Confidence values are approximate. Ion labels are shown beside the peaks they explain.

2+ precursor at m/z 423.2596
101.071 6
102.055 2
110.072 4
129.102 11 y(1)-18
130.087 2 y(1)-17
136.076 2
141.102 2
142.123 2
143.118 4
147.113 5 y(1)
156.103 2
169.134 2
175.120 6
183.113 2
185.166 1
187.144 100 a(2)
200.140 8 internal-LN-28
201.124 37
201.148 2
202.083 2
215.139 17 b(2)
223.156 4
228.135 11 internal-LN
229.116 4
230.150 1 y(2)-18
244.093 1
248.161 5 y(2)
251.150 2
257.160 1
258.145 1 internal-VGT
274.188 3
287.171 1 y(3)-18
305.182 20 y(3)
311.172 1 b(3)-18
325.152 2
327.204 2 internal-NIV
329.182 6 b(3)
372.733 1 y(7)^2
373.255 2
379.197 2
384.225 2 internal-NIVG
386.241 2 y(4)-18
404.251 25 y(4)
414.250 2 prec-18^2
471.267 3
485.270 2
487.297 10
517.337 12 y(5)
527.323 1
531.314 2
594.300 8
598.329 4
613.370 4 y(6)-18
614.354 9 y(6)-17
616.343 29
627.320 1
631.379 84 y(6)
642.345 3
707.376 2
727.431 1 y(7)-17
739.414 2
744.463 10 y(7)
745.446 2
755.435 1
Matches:
1. TLNIVGTK (confidence 99%)
Modifications: none; Chemical formula: C37H68N10O12; Theoretical neutral mass: 844.5018 Da; Matched intensity: 68%; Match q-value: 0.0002; Source protein: UDP-N-acetylglucosamine 3-dehydrogenase (MMP0352, Q6M0B9); Location: 232-239; Species: Methanococcus maripaludis; Observed mass: 844.505 Da

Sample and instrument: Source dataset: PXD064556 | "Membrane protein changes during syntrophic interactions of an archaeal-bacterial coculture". The study's record names Nitratidesulfovibrio vulgaris str. Hildenborough and Methanococcus maripaludis S2. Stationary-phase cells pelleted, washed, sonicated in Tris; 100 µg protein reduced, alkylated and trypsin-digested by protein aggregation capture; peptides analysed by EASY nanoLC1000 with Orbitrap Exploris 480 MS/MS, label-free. Recorded for this sample: treatment: monoculture; material: whole cells; medium: CCMA medium, anaerobic, 37 °C; time: stationary phase. Protein digestion was performed with trypsin. MS instrument: Orbitrap Exploris 480 | fragmentation: HCD.